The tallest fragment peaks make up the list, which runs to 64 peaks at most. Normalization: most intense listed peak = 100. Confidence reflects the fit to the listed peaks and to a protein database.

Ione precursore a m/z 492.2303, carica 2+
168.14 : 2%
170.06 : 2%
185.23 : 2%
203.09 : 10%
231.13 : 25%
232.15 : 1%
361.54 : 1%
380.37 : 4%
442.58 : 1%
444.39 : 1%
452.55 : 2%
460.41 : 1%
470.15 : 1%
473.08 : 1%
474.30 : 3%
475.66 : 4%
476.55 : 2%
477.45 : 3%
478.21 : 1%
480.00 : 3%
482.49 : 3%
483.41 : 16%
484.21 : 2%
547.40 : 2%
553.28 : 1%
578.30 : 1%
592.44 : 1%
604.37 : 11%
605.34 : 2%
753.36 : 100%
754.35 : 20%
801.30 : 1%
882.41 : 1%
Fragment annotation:
- a2, 203.09
- b2, 231.13
- prec-H2O^2, 483.41
- y6, 604.37
- y7, 753.36
- y7 M+1, 754.35
Peptide call: TEC[Methylthio]GSVTIK, probability 99%
Elemental formula: C39H70N10O15S2 | Calculated monoisotopic mass: 982.4464 Da | Error: -0.3 ppm | Matched intensity: 79% | Cleavages seen: 2 of 8 | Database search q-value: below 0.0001 | Protein's organism: Bemisia tabaci

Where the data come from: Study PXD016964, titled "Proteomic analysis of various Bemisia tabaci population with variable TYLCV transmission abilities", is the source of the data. The sample was prepared from Bemisia tabaci. Experimental condition: material: whole adult insects; medium: cotton seedlings. Proteins were cut into peptides with trypsin. MS/MS acquired on LTQ Orbitrap Velos. Fragment masses are of low resolution, good to about 0.5 m/z.